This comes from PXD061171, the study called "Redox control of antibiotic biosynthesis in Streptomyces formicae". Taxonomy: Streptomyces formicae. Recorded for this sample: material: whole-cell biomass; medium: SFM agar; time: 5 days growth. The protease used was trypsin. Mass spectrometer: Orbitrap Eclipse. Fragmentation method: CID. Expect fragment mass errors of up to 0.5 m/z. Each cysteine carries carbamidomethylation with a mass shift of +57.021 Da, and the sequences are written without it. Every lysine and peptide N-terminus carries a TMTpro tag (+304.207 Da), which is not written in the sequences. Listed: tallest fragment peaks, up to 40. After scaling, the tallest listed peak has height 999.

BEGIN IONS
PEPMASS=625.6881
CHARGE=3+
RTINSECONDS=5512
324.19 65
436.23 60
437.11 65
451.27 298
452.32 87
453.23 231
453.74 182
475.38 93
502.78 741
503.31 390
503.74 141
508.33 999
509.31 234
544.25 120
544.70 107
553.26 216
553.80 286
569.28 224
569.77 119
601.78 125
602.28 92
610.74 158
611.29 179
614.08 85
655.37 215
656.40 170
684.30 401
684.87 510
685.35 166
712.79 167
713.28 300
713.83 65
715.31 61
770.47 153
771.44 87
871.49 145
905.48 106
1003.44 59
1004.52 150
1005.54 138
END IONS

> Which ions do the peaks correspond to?
y(1) 451.27; y(2) 508.33; y(3) 655.37; y(4) 770.47; y(5) 871.49; y(5)++ 436.23; b(2) 475.38; b(6) 905.48; b(6)++ 453.23; b(7) 1004.52; b(7)++ 502.78; b(8)++ 553.80; b(9)++ 611.29; b(10)++ 684.30; b(11)++ 713.28; y(8)-H2O++ 569.77; b(9)-H2O++ 601.78; b(8)-H2O++ or a(3) 544.25; y(1) M+1 452.32; y(2) M+1 509.31; y(4) M+1 771.44

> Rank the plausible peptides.
  GLPFDAVTDFGK, probability 0.99

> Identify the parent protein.
Uncharacterized protein (KY5_4009c, A0A291QC09), residues 122 to 133.